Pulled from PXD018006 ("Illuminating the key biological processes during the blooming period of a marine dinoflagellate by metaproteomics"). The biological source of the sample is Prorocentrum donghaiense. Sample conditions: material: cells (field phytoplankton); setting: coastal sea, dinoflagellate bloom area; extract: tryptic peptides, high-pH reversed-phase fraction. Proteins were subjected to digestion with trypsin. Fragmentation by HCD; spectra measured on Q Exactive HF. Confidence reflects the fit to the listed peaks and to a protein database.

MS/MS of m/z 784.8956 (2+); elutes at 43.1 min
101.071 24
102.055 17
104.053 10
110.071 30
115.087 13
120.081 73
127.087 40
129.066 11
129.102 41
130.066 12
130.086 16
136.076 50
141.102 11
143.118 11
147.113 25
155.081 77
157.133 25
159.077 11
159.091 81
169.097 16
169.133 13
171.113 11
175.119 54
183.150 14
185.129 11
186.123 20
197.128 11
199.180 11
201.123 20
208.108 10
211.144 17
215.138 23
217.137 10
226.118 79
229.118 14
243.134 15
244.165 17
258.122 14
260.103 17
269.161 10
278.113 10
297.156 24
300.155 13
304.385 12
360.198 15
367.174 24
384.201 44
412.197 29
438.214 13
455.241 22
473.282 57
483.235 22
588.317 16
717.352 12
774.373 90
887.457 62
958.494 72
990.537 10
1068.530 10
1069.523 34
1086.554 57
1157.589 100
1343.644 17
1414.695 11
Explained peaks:
  175.119 y1 +R
  360.198 y3 +GQ
  473.282 y4 +L
  717.352 y6 +ED
  774.373 y7 +G
  887.457 y8 +L
  958.494 y9 +A
  1086.554 y10 +Q
  1157.589 y11 +A
  1414.695 y13 +AW
  155.081 b2 +GP
  226.118 b3 +A
  412.197 b4 +W
  483.235 b5 +A
  1069.523 y10-NH3
  208.108 b3-H2O
  127.087 a2
  384.201 a4
  455.241 a5
  141.102 internal PA-CO
  143.118 internal LG-CO
  157.133 internal AL-CO
  169.097 internal PA
  171.113 internal LG
  185.129 internal AL
  201.123 internal DL-CO
  229.118 internal DL
  258.122 internal AW
  300.155 internal LGE
  101.071 imm Q
  102.055 imm E
  159.091 imm W
Rank 1: GPAWAQALGEDLGQR
Posterior probability: 99%
Competing matches: n/a
Modified residues: none | Intensity explained: 66% | Bonds covered: 11 of 14 | Precursor neutral mass: 1567.777 Da | Residues the ladder does not order: G1-P2, E10-D11, G13-Q14